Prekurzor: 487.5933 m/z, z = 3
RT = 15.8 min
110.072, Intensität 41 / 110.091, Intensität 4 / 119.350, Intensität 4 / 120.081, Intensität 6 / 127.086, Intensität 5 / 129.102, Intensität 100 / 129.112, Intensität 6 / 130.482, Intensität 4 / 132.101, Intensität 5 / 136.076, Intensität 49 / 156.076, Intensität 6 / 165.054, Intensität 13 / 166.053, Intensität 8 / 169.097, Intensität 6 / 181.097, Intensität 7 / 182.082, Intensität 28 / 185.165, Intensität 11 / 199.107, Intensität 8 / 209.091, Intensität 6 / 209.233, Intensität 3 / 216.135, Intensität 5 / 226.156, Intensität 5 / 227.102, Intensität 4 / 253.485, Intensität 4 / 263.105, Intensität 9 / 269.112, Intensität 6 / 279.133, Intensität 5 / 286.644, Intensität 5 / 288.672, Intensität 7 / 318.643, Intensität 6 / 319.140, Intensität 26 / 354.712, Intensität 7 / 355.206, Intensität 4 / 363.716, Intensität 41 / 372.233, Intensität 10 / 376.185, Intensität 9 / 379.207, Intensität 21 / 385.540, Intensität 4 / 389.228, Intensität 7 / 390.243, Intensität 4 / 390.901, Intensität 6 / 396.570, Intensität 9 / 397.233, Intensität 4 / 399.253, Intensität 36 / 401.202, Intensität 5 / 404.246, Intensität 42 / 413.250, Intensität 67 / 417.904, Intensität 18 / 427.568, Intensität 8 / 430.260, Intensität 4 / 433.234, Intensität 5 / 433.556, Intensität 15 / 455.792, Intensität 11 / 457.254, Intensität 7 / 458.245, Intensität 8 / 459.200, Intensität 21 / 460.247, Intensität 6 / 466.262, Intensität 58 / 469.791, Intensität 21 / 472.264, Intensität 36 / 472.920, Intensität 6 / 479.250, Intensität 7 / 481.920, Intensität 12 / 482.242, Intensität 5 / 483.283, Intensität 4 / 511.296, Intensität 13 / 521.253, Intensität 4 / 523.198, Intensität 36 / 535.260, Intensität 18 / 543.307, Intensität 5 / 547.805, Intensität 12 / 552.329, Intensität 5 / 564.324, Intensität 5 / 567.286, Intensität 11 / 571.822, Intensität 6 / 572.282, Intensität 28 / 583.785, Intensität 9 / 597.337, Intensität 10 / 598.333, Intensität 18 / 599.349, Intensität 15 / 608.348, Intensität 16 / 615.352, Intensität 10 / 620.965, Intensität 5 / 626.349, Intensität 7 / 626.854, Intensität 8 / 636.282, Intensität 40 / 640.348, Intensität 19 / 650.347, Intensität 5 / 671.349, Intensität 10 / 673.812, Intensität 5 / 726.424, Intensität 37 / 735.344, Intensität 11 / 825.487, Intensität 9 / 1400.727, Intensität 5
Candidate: SKRPEKVIGM(ox)HY
Assignment confidence: confident, 99%
Backbone bonds with an ion: 8 of 11 | Source protein: Trifunctional enzyme subunit alpha, mitochondrial (HADHA, P40939) | Position in protein: 488-499 | Organism: Homo sapiens | Specificity: one end was not made by the enzyme
Annotated peaks: 182.08 (y1) | 319.14 (y2) | 523.20 (y4) | 636.28 (y5) | 318.64 (y5(2+)) | 735.34 (y6) | 216.14 (b2) | 372.23 (b3) | 598.33 (b5) | 726.42 (b6) | 363.72 (b6(2+)) | 825.49 (b7) | 413.25 (b7(2+)) | 469.79 (b8(2+)) | 571.82 (b10(2+)) | 640.35 (b11(2+)) | 459.20 (y4-CH4SO) | 572.28 (y5-CH4SO) | 286.64 (y5-CH4SO(2+)) | 671.35 (y6-CH4SO) | 199.11 (b2-NH3) | 355.21 (b3-NH3) | 354.71 (b6-H2O(2+)) | 404.25 (b7-H2O(2+)) | 466.26 (precursor-CH4SO(3+)) | 481.92 (precursor-NH3(3+)) | 209.09 (int(PE-H2O)) | 227.10 (int(PE)) | 511.30 (int(KRPE)) | 110.07 (imm H) | 129.11 (imm R) | 136.08 (imm Y)

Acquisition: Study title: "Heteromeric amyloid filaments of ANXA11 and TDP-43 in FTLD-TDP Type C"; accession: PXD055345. Organism of origin: Homo sapiens. Sample details: material: prefrontal cortex, sarkosyl-insoluble filament extract; clinical group: FTLD-TDP type C; extract: sarkosyl-insoluble, chymotrypsin digest; fraction: 4. Proteolysis was carried out with chymotrypsin. Acquired on Q Exactive Plus with HCD.